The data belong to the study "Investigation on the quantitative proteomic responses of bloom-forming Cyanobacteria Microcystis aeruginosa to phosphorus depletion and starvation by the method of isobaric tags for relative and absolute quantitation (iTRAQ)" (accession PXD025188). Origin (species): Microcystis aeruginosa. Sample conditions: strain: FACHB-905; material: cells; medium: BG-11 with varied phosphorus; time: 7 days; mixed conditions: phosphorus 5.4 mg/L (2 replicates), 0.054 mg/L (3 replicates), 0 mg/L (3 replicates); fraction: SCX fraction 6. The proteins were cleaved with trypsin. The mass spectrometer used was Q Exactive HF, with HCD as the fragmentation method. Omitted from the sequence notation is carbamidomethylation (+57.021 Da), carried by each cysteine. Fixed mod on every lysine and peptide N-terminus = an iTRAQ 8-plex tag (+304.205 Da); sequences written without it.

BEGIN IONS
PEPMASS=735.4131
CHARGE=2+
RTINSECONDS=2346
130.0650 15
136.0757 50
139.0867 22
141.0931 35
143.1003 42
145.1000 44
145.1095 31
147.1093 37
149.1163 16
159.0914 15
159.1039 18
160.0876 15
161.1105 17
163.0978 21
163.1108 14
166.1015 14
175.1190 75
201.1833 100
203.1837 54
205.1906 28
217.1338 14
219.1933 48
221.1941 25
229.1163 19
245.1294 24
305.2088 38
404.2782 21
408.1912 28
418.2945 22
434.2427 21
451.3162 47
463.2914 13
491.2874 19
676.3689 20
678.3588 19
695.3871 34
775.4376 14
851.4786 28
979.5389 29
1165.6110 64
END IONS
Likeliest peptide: WQGVPFYLR (very strong)
Modified residues: only the fixed ones
Monoisotopic mass: 1468.8134 Da
Error: -1.2 ppm
Share of listed intensity explained: 35%
Bond coverage: 5 of 8
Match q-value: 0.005
Peak identities: 136.0757 -> imm. Y | 159.0914 -> imm. W | 175.1190 -> y1 | 408.1912 -> internal PFY | 434.2427 -> y3-NH3 | 463.2914 -> a1 | 491.2874 -> b1 | 676.3689 -> b3 | 678.3588 -> y5-NH3 | 695.3871 -> y5 | 775.4376 -> b4 | 851.4786 -> y7 | 979.5389 -> y8 | 1165.6110 -> b7-NH3